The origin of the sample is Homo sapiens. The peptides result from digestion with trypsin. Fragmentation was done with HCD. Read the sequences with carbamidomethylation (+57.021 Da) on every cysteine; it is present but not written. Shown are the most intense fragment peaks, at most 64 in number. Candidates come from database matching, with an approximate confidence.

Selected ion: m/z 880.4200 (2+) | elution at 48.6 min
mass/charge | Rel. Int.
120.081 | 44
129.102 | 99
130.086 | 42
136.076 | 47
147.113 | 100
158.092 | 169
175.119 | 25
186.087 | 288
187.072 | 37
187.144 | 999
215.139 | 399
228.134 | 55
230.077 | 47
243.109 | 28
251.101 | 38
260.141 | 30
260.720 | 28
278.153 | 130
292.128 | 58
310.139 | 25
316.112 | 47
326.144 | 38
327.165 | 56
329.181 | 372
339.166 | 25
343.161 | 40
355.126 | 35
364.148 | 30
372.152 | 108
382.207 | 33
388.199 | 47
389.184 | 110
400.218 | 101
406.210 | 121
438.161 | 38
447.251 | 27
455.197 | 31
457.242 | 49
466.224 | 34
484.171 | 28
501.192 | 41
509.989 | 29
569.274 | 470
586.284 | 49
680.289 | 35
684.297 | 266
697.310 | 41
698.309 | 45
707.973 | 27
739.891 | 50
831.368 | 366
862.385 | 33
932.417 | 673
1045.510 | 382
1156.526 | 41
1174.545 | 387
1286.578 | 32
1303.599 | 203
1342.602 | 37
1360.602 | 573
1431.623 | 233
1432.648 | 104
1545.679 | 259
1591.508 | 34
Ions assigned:
147.113,y1 +K
278.153,y2 +M
406.210,y3 +Q
569.274,y4 +Y
684.297,y5 +D
831.368,y6 +F
932.417,y7 +T
1045.510,y8 +L
1174.545,y9 +E
1303.599,y10 +E
1360.602,y11 +G
1431.623,y12 +A
1545.679,y13 +N
215.139,b2 +TI
329.181,b3 +N
400.218,b4 +A
457.242,b5 +G
586.284,b6 +E
129.102,y1-H2O
130.086,y1-NH3
260.141,y2-H2O
388.199,y3-H2O
389.184,y3-NH3
1156.526,y9-H2O
1286.578,y10-NH3
1342.602,y11-H2O
382.207,b4-H2O
697.310,b7-H2O
698.309,b7-NH3
187.144,a2
158.092,int(NA-CO)
186.087,int(NA)
187.072,int(GE)
228.134,int(IN)
243.109,int(NAG)
292.128,int(YQ)
316.112,int(GEE)
364.148,int(TFD)
372.152,int(NAGE)
120.081,immonium F
136.076,immonium Y
Sequence: TINAGEELTFDYQMK
Confidence in the match: 0.90
Modifications: none
Molecular formula: C77H118N18O27S
Error: +6.8 ppm
Share of listed intensity explained: 90%
Protein match: Histone-lysine N-methyltransferase SUV39H2 (SUV39H2, Q9H5I1)
Position in protein: 361-375
Organism: Homo sapiens